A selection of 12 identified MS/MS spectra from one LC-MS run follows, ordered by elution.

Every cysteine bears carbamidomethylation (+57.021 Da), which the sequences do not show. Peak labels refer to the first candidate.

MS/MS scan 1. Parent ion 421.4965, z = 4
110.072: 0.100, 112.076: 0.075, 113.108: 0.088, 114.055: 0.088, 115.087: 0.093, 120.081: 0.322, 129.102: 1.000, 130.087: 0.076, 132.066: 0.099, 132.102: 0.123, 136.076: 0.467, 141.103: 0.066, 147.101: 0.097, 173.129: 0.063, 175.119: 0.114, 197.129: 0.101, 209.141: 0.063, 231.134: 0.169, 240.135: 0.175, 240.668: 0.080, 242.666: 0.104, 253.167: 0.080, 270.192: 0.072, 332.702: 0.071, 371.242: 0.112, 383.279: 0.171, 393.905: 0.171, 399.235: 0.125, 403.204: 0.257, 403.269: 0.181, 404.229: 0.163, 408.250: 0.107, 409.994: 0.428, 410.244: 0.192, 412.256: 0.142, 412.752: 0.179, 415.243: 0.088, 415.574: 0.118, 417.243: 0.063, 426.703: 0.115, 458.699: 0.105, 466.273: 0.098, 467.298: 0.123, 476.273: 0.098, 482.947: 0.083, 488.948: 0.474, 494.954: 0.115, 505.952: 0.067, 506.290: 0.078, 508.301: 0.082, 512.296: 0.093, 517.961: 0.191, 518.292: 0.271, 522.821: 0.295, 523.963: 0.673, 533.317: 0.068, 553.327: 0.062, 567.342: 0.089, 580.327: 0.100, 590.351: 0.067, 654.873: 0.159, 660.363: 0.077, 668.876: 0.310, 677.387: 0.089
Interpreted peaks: {"120.081": "F immonium", "132.102": "y1", "136.076": "Y immonium", "253.167": "b2-NH3", "270.192": "b2", "371.242": "a3", "399.235": "b3", "408.250": "b6^2+", "417.243": "parent-NH3^4+", "476.273": "y4", "488.948": "b11^3+", "517.961": "b12^3+", "518.292": "b12^3+ 13C", "522.821": "b8^2+", "523.963": "y12^3+", "533.317": "int FRTK", "660.363": "b10-NH3^2+", "668.876": "b10^2+"}
Putative IDs:
- IREIFRTKYEKSL, probability 99%
PTMs: none | Elemental formula: C77H127N21O21 | Intensity explained: 38% | Order not fixed by the main ion series: I4-R6, T7-K8

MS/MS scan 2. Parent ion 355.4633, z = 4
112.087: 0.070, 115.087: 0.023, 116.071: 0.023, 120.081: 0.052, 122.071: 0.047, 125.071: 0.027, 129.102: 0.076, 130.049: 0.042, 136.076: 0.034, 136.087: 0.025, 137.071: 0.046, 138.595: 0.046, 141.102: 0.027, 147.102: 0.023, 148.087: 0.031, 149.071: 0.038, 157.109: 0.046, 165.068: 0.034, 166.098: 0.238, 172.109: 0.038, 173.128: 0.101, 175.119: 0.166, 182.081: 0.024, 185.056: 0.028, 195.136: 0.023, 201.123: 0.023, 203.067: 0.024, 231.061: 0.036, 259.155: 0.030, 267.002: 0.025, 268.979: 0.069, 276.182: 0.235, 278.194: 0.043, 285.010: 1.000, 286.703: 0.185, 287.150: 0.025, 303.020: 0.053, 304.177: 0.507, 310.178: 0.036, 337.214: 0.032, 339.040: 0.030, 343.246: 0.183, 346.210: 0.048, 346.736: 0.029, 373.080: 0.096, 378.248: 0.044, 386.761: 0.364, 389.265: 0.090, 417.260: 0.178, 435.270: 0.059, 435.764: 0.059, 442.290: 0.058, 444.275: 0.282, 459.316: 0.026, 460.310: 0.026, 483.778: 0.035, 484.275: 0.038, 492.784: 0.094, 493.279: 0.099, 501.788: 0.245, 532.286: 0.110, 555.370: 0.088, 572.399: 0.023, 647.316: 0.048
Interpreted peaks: {"112.087": "R-NH3 immonium", "120.081": "F immonium", "157.109": "y1-H2O", "173.128": "int SI-CO", "175.119": "y1", "185.056": "int DS-H2O", "201.123": "int SI", "203.067": "int DS", "231.061": "int DD", "276.182": "a2", "286.703": "y4^2+", "287.150": "b2-NH3", "304.177": "b2", "343.246": "y5^2+", "378.248": "y6-NH3^2+", "386.761": "y6^2+", "389.265": "a3", "417.260": "b3", "435.270": "y7-H2O^2+", "435.764": "y7-NH3^2+", "442.290": "y3-NH3", "444.275": "y7^2+", "459.316": "y3", "492.784": "y8-H2O^2+", "493.279": "y8-NH3^2+", "501.788": "y8^2+", "532.286": "b4", "555.370": "y4-NH3", "572.399": "y4", "647.316": "b5"}
Putative IDs:
- RFLDDSILKRR, probability 99%
PTMs: none | Elemental formula: C62H107N21O17 | Intensity explained: 59% | Order not fixed by the main ion series: R1-F2, K9-R10

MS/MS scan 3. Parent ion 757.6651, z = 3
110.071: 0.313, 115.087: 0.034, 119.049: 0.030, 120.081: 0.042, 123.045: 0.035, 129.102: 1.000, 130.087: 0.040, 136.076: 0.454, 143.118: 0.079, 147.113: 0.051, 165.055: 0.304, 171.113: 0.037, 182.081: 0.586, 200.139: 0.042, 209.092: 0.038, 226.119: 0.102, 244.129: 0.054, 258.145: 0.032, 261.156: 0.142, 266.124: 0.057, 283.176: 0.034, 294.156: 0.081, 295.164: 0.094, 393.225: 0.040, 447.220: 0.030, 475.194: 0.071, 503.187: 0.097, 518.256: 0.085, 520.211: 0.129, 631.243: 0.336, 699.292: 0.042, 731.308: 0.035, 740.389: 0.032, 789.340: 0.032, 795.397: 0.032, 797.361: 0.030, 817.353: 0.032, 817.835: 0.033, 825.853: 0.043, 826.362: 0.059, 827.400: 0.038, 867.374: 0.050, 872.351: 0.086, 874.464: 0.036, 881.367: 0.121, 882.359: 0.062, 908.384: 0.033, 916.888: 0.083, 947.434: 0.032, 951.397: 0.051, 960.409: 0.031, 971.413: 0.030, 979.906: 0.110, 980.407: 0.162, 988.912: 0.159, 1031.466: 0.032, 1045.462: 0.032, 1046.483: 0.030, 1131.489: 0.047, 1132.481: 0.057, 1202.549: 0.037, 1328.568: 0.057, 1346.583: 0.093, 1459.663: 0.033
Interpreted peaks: {"110.071": "H immonium", "136.076": "Y immonium", "143.118": "int GL-CO", "171.113": "int GL", "182.081": "y1", "226.119": "int QP", "258.145": "int SGL", "266.124": "int HQ", "295.164": "y2", "475.194": "a4", "503.187": "b4", "631.243": "b5", "872.351": "b8", "881.367": "b16^2+", "908.384": "b17-NH3^2+", "916.888": "b17^2+", "951.397": "b9-H2O", "960.409": "b18^2+", "979.906": "b19-H2O^2+", "980.407": "b19-NH3^2+", "988.912": "b19^2+", "1045.462": "b20^2+", "1132.481": "b10"}
Putative IDs:
- YSDHQPSGPYYGHSGQASGLY, probability 90%
PTMs: none | Elemental formula: C101H135N27O34 | Intensity explained: 50% | Order not fixed by the main ion series: Y1-H4, P6-G8, P9-Y10, Y11-Q16

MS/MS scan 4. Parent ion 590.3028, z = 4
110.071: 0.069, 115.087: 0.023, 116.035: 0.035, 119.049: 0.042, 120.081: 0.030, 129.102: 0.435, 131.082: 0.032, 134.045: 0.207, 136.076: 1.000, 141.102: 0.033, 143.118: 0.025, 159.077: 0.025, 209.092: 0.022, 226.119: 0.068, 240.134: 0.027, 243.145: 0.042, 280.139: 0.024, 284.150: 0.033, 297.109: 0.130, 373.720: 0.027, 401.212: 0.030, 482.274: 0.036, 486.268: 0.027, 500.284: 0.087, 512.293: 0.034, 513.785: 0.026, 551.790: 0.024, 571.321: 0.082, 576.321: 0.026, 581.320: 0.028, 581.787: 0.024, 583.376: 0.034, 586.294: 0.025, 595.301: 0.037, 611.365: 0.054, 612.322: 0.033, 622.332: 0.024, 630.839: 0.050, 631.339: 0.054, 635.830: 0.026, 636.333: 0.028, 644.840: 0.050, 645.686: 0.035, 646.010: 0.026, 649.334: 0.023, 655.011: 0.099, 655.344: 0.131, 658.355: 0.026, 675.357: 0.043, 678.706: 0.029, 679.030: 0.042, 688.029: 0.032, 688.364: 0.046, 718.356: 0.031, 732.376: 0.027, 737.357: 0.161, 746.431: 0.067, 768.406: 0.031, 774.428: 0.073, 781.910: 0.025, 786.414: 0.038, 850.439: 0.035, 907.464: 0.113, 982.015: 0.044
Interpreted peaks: {"116.035": "y1-H2O", "131.082": "a2", "134.045": "y1", "136.076": "Y immonium", "159.077": "b2", "243.145": "int NK", "297.109": "y2", "401.212": "b4", "482.274": "b5-H2O", "486.268": "b10^2+", "500.284": "b5", "551.790": "b11^2+", "571.321": "b6", "586.294": "b12-H2O^2+", "595.301": "b12^2+", "612.322": "b18^3+", "635.830": "b13-H2O^2+", "636.333": "b13-NH3^2+", "644.840": "b13^2+", "655.011": "b19^3+", "655.344": "b19^3+ 13C", "658.355": "b7", "688.029": "b20^3+", "688.364": "b20^3+ 13C", "737.357": "y6", "768.406": "b8-H2O", "786.414": "b8", "850.439": "y7", "907.464": "y8", "982.015": "b19^2+"}
Putative IDs:
- GTNKVASQKGMSVYGLGRQVYD, probability 99%
PTMs: none | Elemental formula: C101H164N30O33S | Intensity explained: 62% | Order not fixed by the main ion series: G1-T2, N3-K4, K9-G10, G17-R18

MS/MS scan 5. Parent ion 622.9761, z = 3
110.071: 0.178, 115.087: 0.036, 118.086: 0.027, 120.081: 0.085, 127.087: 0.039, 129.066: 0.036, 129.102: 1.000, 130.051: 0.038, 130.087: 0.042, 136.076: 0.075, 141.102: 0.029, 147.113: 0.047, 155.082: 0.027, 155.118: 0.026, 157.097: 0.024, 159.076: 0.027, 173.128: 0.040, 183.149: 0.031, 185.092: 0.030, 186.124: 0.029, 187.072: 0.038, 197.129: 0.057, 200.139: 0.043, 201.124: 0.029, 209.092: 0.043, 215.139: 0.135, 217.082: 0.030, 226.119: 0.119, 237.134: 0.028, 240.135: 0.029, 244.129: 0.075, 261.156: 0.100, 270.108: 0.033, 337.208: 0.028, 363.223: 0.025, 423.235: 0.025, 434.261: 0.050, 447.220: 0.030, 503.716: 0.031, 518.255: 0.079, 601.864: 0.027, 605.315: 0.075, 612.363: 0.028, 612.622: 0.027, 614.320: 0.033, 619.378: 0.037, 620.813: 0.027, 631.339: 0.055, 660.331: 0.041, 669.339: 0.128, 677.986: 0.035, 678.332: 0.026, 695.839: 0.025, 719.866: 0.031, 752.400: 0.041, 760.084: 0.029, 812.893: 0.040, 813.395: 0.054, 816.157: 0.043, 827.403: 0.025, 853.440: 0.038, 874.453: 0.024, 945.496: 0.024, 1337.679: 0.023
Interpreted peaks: {"120.081": "F immonium", "215.139": "a2", "423.235": "y3", "620.813": "y11^2+", "660.331": "y12-H2O^2+", "669.339": "y12^2+", "719.866": "y13^2+", "752.400": "y6", "812.893": "y15^2+", "813.395": "y15^2+ 13C", "853.440": "y7", "1337.679": "y12"}
Putative IDs:
- EIADTPSGDKTSLETRF, probability 90%
PTMs: none | Elemental formula: C79H127N21O31 | Intensity explained: 17% | Order not fixed by the main ion series: E1-I2, A3-D4, S7-K10, S12-E14, T15-F17

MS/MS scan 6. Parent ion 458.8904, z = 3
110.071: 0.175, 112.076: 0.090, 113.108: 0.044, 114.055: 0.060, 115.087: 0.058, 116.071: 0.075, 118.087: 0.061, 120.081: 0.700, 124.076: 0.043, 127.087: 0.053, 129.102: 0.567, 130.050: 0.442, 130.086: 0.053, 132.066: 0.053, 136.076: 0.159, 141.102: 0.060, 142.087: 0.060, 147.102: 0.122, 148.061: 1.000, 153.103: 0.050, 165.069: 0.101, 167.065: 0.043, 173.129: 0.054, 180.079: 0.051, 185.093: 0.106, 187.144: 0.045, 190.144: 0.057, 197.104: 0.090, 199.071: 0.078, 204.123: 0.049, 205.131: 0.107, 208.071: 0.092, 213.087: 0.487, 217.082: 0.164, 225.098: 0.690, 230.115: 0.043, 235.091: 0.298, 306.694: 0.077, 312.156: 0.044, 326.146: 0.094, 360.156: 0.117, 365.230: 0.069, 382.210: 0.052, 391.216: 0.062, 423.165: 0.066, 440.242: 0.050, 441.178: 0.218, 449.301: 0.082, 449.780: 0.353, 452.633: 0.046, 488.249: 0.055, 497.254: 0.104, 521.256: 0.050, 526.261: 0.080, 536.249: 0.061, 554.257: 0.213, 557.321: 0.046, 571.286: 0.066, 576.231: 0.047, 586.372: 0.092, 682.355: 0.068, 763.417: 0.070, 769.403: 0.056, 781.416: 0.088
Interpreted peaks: {"110.071": "H immonium", "120.081": "F immonium", "130.050": "y1-H2O", "148.061": "y1", "185.093": "int PD-CO", "197.104": "a2", "213.087": "int PD", "217.082": "y2-H2O", "225.098": "b2", "235.091": "y2", "312.156": "int VPD", "326.146": "b3", "360.156": "int PDF", "382.210": "b7-H2O^2+", "391.216": "b7^2+", "423.165": "b4-H2O", "441.178": "b4", "488.249": "b9-H2O^2+", "497.254": "b9^2+", "526.261": "a5", "536.249": "b5-H2O", "554.257": "b5", "576.231": "y5-H2O", "682.355": "b6", "763.417": "b7-H2O", "781.416": "b7"}
Putative IDs:
- SHTDIKVPDFSE, probability 99%
PTMs: none | Elemental formula: C60H91N15O22 | Intensity explained: 63% | Order not fixed by the main ion series: S1-H2, P8-D9

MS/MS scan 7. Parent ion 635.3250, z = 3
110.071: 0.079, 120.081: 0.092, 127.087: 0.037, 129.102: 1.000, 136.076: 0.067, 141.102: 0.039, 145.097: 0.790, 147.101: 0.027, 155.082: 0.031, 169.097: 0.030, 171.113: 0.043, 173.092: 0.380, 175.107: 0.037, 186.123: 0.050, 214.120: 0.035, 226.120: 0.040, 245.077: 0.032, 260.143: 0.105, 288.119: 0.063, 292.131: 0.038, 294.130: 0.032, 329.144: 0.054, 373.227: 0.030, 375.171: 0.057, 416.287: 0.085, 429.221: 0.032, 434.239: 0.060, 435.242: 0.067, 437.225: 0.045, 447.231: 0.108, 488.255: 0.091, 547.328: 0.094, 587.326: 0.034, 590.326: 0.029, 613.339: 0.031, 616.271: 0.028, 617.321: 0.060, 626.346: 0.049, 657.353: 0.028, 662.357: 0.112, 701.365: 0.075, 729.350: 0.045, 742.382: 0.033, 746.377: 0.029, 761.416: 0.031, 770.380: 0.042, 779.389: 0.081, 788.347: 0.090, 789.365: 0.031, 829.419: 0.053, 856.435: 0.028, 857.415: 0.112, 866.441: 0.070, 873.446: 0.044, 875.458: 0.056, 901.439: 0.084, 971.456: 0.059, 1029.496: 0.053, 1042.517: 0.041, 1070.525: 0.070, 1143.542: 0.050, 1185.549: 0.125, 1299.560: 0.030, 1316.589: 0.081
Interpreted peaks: {"145.097": "a2", "155.082": "b2-H2O", "173.092": "b2", "175.107": "y2", "288.119": "b3", "329.144": "b6-NH3^2+", "373.227": "int MKI", "375.171": "int DMK", "416.287": "y4", "488.255": "int DMKI", "547.328": "y5", "662.357": "y6", "761.416": "y7", "788.347": "b7", "856.435": "b15-H2O^2+", "866.441": "y15^2+", "873.446": "a8", "875.458": "y8", "901.439": "b8", "1029.496": "b9", "1143.542": "b10"}
Putative IDs:
- TADETRNLQNVDMKIGV, probability 99%
PTMs: none | Elemental formula: C78H134N24O29S | Intensity explained: 42% | Order not fixed by the main ion series: T1-A2, E4-N7, K14-I15, G16-V17

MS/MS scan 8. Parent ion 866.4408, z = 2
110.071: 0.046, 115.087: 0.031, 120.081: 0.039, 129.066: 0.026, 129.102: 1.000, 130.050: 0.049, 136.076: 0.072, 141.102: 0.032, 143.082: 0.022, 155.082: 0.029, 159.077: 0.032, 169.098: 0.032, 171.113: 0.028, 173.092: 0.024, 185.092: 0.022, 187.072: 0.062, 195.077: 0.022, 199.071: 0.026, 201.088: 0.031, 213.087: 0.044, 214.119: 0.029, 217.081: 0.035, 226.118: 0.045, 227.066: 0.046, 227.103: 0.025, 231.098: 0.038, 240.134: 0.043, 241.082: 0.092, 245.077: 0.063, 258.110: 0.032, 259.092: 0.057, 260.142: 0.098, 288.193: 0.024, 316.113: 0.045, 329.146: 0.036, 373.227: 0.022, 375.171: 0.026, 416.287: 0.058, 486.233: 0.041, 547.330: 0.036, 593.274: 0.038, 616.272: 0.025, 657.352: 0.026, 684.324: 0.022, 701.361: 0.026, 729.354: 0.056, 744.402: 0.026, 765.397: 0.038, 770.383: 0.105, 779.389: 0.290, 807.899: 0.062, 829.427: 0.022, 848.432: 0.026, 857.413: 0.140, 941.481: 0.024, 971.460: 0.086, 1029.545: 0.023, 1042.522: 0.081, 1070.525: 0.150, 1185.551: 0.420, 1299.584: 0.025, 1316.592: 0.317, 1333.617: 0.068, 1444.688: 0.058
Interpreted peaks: {"171.113": "int IG", "213.087": "int ET-H2O", "214.119": "int NV", "217.081": "a2", "227.066": "b2-H2O", "231.098": "int ET", "245.077": "b2", "260.142": "int MK", "288.193": "y3", "329.146": "int NVD", "373.227": "int MKI", "375.171": "int DMK", "416.287": "y4", "486.233": "b8^2+", "547.330": "y5", "593.274": "b10^2+", "616.272": "b5", "701.361": "a6", "729.354": "b6", "744.402": "y13^2+", "770.383": "b13-H2O^2+", "779.389": "b13^2+", "807.899": "b14^2+", "857.413": "b7", "971.460": "b8", "1070.525": "b9", "1185.551": "b10", "1316.592": "b11", "1444.688": "b12"}
Putative IDs:
- DETRNLQNVDMKIGV, probability 99%
PTMs: none | Elemental formula: C71H122N22O26S | Intensity explained: 51% | Order not fixed by the main ion series: D1-E2, T3-N5

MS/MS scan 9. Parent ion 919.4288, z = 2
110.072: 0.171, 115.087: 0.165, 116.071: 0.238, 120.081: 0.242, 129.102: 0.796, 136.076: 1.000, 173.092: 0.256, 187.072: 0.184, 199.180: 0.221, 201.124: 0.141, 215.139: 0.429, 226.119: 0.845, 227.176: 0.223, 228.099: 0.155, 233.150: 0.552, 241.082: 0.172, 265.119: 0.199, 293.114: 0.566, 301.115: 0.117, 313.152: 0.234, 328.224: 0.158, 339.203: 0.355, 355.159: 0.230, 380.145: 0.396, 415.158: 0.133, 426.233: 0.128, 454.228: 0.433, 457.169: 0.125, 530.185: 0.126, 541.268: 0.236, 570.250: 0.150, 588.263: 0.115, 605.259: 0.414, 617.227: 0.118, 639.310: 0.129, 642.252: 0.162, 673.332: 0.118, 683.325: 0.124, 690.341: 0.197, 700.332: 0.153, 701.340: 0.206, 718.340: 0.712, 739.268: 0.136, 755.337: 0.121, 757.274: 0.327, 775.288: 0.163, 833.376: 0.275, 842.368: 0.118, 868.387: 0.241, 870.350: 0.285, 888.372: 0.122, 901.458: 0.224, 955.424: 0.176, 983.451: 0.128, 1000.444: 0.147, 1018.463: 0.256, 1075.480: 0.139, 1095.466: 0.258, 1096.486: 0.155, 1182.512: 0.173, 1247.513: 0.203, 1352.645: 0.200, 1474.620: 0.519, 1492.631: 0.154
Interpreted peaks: {"136.076": "Y immonium", "215.139": "y2-H2O", "233.150": "y2", "265.119": "a2", "293.114": "b2", "301.115": "int DGGA", "313.152": "int SPQ", "328.224": "y3-H2O", "339.203": "int PQI", "380.145": "b3", "426.233": "int SPQI", "454.228": "int PQID", "605.259": "b5", "700.332": "b6-H2O", "718.340": "b6", "833.376": "b7", "1000.444": "b10-H2O", "1018.463": "b10", "1075.480": "b11", "1247.513": "b13", "1474.620": "b16-H2O", "1492.631": "b16"}
Putative IDs:
- YESPQIDGGAGGDSGTLLT, probability 99%
PTMs: none | Elemental formula: C77H120N20O32 | Intensity explained: 46% | Order not fixed by the main ion series: Y1-E2, P4-Q5, G8-A10, G12-D13, S14-T16, L18-T19

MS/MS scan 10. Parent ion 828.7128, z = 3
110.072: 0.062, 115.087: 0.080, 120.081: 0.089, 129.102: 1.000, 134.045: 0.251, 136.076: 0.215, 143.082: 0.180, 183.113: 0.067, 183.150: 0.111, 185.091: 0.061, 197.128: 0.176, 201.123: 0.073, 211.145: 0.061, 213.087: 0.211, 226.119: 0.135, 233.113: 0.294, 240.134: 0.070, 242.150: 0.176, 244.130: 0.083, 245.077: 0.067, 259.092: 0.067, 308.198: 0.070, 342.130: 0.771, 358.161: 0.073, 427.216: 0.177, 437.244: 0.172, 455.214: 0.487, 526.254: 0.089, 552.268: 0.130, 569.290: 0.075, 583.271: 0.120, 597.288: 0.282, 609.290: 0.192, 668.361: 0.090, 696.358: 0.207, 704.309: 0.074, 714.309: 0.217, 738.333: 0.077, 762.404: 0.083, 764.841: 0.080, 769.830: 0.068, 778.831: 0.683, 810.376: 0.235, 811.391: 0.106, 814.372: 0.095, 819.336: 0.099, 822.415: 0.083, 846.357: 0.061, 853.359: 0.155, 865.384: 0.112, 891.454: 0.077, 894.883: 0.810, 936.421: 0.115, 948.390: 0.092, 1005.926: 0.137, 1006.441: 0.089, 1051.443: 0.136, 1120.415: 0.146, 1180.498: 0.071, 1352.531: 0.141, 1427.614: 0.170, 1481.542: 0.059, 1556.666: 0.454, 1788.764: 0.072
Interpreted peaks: {"115.087": "a2", "134.045": "y1", "143.082": "b2", "233.113": "y2", "242.150": "b3", "308.198": "int IPP", "342.130": "int PDE", "358.161": "int DEI", "437.244": "int EIPP", "455.214": "int PDEI", "552.268": "int PDEIP", "583.271": "b6", "609.290": "int PPLEGD", "668.361": "a7", "696.358": "b7", "846.357": "y15^2+", "865.384": "y7", "894.883": "y16^2+", "936.421": "y8", "1051.443": "y9", "1352.531": "y12", "1788.764": "y16"}
Putative IDs:
- AAVPDEIPPLEGDEDASRMEEVD, probability 99%
PTMs: none | Elemental formula: C103H162N26O43S | Intensity explained: 42% | Order not fixed by the main ion series: P4-E6, P9-E11, G12-E14, S17-E21

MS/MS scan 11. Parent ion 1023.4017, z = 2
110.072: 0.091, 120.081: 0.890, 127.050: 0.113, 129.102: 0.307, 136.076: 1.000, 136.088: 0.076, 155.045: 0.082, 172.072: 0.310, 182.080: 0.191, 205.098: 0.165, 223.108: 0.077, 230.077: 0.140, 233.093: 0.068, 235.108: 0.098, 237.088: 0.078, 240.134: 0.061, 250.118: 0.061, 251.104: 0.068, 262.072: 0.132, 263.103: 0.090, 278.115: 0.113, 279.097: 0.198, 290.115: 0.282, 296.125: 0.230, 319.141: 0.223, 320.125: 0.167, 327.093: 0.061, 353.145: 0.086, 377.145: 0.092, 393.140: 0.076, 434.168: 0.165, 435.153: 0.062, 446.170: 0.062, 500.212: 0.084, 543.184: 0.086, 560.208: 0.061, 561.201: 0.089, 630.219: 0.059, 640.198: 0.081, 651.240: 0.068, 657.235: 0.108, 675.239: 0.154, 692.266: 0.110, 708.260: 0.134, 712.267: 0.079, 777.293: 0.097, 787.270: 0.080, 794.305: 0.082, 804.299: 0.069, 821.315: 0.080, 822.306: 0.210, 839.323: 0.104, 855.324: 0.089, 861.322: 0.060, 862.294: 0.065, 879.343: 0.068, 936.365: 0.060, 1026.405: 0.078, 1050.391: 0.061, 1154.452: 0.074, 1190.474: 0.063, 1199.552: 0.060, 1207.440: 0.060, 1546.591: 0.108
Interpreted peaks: {"120.081": "F immonium", "136.076": "Y immonium", "172.072": "int GN", "182.080": "y1", "205.098": "b2", "223.108": "int SY-CO", "230.077": "int ND", "233.093": "int SY-H2O", "235.108": "int DF-CO", "251.104": "int SY", "263.103": "int DF", "278.115": "y2-H2O", "279.097": "y2-NH3", "296.125": "y2", "319.141": "b3", "320.125": "int DFG", "353.145": "y3", "377.145": "int NDF", "393.140": "int YND", "434.168": "b4", "500.212": "y4", "560.208": "b6-H2O", "675.239": "b7-NH3", "692.266": "b7", "821.315": "b8-H2O", "822.306": "b8-NH3", "1050.391": "b12-NH3", "1154.452": "b13", "1546.591": "b16"}
Putative IDs:
- FGNDGSNFGGGGSYNDFGNY, probability 99%
PTMs: none | Elemental formula: C89H112N24O33 | Intensity explained: 63% | Order not fixed by the main ion series: F1-G2, G5-N7, F8-S13, Y14-D16

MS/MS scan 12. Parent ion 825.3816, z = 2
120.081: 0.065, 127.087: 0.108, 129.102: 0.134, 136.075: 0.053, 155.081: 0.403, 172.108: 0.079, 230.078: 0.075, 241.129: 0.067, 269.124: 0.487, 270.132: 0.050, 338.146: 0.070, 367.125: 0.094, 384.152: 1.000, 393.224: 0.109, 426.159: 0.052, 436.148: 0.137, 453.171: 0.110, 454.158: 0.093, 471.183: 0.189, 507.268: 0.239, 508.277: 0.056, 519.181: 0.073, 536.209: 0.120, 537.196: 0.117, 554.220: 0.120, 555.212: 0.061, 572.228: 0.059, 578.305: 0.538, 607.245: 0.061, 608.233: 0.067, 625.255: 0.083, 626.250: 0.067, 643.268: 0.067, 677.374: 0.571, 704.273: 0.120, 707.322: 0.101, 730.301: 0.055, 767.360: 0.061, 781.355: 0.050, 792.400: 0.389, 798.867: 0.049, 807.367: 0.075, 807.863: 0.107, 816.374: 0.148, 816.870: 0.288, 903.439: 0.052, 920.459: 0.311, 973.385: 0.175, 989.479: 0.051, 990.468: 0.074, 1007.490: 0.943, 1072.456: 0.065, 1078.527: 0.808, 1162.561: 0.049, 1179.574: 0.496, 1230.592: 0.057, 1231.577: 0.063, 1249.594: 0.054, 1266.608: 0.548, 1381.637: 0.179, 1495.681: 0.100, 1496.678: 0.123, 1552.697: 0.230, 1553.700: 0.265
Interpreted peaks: {"120.081": "F immonium", "127.087": "a2", "155.081": "b2", "230.078": "int ND", "241.129": "a3", "269.124": "b3", "367.125": "b4-NH3", "384.152": "b4", "393.224": "y3", "453.171": "b5-H2O", "454.158": "b5-NH3", "471.183": "b5", "507.268": "y4", "554.220": "b6-H2O", "572.228": "b6", "578.305": "y5", "625.255": "b7-H2O", "643.268": "b7", "677.374": "y6", "707.322": "b14^2+", "730.301": "b8", "792.400": "y7", "816.374": "parent-H2O^2+", "816.870": "parent-NH3^2+", "903.439": "y8-NH3", "920.459": "y8", "973.385": "b10", "989.479": "y9-H2O", "990.468": "y9-NH3", "1007.490": "y9", "1072.456": "b11", "1078.527": "y10", "1179.574": "y11", "1266.608": "y12", "1381.637": "y13", "1495.681": "y14", "1496.678": "y14 13C", "1552.697": "y15", "1553.700": "y15 13C"}
Putative IDs:
- PGNDSTASQDVANRFA, probability 99%
PTMs: none | Elemental formula: C67H104N22O27 | Intensity explained: 84% | Order not fixed by the main ion series: F15-A16

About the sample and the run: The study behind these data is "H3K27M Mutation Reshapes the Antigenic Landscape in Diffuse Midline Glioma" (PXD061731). Organism of origin: Homo sapiens. Sample conditions: strain: BT245; material: cells; genotype: H3K27M knockout (mutant H3F3A allele disrupted); health: diffuse midline glioma, H3K27-altered; treatment: untreated; medium: tumour stem medium; extract: HLA class I immunoprecipitation (W6/32). Protease: none. Tandem mass spectra were obtained on Orbitrap Exploris 480 by means of HCD fragmentation.